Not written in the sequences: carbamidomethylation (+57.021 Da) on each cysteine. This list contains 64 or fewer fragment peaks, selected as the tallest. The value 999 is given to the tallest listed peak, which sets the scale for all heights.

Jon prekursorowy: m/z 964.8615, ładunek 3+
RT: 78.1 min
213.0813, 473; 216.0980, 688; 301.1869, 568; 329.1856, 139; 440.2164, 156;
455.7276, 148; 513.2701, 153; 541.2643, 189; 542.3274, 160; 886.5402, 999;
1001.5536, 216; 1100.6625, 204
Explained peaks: 216.0980 [b3+]; 301.1869 [a4+]; 329.1856 [b4+]; 440.2164 [b5-H2O+]; 541.2643 [b6-H2O+]; 542.3274 [internal-PSTKK]; 886.5402 [y8+]; 1001.5536 [y9+]
Peptide matches: {"TGGIETVEASIHISNVALVDPSTKKPTK": "60%"}
Neutral mass: 2891.563 Da

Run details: The biological material was derived from Microbacterium sp. The sample: strain: Viu2A. Digestion: trypsin. MS used: Q Exactive HF.